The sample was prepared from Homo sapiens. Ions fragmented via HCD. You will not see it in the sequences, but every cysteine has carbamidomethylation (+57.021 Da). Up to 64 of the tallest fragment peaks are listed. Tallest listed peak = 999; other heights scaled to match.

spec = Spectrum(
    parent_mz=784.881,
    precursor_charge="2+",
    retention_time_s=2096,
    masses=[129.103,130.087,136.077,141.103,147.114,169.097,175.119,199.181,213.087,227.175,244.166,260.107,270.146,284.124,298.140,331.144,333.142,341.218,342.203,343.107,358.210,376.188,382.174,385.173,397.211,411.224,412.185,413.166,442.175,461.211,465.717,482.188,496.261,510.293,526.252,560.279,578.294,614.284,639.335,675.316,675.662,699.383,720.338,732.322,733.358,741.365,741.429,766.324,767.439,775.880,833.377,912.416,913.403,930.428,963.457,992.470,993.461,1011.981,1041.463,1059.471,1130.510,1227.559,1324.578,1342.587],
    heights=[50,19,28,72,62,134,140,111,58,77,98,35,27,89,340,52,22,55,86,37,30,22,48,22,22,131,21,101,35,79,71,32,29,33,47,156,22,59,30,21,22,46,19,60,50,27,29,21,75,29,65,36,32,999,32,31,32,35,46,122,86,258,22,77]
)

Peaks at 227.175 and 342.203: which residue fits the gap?
The interval measures 115.028 and matches aspartate (D), residue mass 115.027.

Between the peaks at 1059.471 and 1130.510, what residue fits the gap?
Between the peaks lies a gap of 71.039, matching alanine (A), for which the residue mass is 71.037.

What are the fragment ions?
y1 = 175.119, y5 = 461.211, y6 = 560.279, y8 = 732.322, y9 = 833.377, y10 = 930.428, y10^2 = 465.717, y11 = 1059.471, y12 = 1130.510, y13 = 1227.559, y13^2 = 614.284, y14 = 1342.587, b2 = 227.175, b3 = 342.203, b5 = 510.293, b6 = 639.335, y10-H2O = 912.416, y10-NH3 = 913.403, y11-H2O = 1041.463, y14-H2O = 1324.578, a2 = 199.181, p-H2O^2 = 775.880, int. PA-CO = 141.103, int. PA = 169.097, int. DP = 213.087, int. DPA = 284.124, int. PAE = 298.140, int. EPTG = 385.173, int. LDPA = 397.211, int. DPAE = 413.166

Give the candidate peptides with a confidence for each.
ILDPAEPTGDVGGGDR (prob. 99%)

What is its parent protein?
2'-5'-oligoadenylate synthase 2 (OAS2, P29728), residues 635 to 650.

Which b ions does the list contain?
b2, b3, b5 and b6.

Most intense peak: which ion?
That peak, m/z 930.428, is y10: the last 10 residues (PTGDVGGGDR), charge 1+.